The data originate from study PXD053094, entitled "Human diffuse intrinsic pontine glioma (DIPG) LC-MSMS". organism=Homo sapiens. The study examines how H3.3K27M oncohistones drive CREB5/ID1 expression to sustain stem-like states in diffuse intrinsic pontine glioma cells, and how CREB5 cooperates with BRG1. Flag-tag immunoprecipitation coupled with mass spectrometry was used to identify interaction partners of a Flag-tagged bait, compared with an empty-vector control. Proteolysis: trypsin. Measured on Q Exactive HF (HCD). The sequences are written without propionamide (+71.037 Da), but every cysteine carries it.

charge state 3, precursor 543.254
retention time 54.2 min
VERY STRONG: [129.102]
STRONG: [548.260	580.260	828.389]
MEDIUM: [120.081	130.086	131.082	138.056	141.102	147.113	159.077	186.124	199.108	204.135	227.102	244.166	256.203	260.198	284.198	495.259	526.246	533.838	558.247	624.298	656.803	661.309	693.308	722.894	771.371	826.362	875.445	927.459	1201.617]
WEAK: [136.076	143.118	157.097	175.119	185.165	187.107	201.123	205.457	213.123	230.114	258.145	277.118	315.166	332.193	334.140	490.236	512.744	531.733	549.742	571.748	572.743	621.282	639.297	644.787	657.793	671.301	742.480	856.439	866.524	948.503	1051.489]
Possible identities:
* GGKPEPPAM(+15.99)PQPVPTA with a calcium ion in place of two protons (+37.947 Da) (unlocalised): 0.30
Labelled peaks:
y8: 856.439
y9: 927.459
b11(2+): 572.743